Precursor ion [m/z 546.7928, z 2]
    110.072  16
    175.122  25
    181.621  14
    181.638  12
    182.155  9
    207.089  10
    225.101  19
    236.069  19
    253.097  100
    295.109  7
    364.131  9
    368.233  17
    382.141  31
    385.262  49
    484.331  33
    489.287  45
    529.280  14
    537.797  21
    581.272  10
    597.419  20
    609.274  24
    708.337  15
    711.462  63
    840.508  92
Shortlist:
  DHENLVPLR (prob. 0.99)
PTMs: none; Bonds covered: 7 of 8; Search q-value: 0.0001; Observed mass: 1091.571 Da; Peptide ends: one end was not made by the enzyme; Order not fixed by the main ion series: P7-L8
Fragment matches: 110.072 [imm H]; 175.122 [y1]; 225.101 [a2]; 253.097 [b2]; 364.131 [b3-H2O]; 368.233 [y3-NH3]; 382.141 [b3]; 385.262 [y3]; 484.331 [y4]; 489.287 [y8 2+]; 537.797 [prec-H2O 2+]; 597.419 [y5]; 609.274 [b5]; 708.337 [b6]; 711.462 [y6]; 840.508 [y7]

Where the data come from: Organism of origin: Arabidopsis thaliana. The sample: genotype: DCS1 overexpression (YFP tag); treatment: immunoprecipitation bait DCS1 (YFP tag). Proteolytic enzyme: trypsin. Run on Orbitrap Fusion, fragmented with HCD.